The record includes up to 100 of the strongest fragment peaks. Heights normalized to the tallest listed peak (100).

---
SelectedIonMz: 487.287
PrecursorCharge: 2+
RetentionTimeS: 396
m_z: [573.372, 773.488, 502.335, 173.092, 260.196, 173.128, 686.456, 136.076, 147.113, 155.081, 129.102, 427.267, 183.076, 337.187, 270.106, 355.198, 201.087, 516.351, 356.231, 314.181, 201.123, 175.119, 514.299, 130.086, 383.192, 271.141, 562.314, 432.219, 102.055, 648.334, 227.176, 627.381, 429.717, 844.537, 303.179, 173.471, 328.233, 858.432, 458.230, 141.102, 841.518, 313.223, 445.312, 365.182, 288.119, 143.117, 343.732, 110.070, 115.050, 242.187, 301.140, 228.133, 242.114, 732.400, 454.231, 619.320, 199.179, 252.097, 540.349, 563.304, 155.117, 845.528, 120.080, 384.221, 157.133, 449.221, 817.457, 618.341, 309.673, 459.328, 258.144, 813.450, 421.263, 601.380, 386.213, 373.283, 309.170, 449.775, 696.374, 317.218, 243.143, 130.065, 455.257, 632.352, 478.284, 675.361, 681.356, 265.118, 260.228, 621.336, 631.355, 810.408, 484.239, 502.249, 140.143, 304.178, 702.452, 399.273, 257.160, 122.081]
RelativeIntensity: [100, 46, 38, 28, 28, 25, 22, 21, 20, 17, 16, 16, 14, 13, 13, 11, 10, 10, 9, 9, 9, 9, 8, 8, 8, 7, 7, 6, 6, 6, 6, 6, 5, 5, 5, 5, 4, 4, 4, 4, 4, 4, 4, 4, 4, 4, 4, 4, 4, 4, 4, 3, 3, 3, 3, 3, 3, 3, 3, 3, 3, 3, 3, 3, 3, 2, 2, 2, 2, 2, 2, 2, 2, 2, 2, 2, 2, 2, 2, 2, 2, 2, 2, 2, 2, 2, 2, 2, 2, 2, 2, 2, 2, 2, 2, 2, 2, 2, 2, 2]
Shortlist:
* EASLAK(gg)IK - very high, 99%
PTMs: a diglycine remnant of ubiquitin on K6 | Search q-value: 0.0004 | Organism: Mus musculus
Matched peaks:
a1+: 102.055
y1-H2O+: 129.102
y1-NH3+: 130.086
y1+: 147.113
a2+: 173.092
internal-SL-CO: 173.128
b2-H2O+: 183.076
b2+: 201.087
internal-SL: 201.123
y2-H2O+: 242.187
y2+: 260.196
b3-H2O+: 270.106
b3+: 288.119
internal-AK(gg): 314.181
internal-K(gg)I-CO: 328.233
y5++: 343.732
internal-K(gg)I: 356.231
b4-H2O+: 383.192
internal-LAK(gg): 427.267
b5-H2O+: 454.231
parent-H2O++: 478.284
y3+: 502.335
internal-SLAK(gg): 514.299
internal-LAK(gg)I: 540.349
y4+: 573.372
y5+: 686.456
b6-H2O+: 696.374
y6+: 773.488

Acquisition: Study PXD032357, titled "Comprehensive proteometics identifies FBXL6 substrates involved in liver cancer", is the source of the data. This sample is of Mus musculus origin. The enzyme used for digestion was trypsin. Mass spectrometer: Orbitrap Fusion. Fragmentation method: HCD.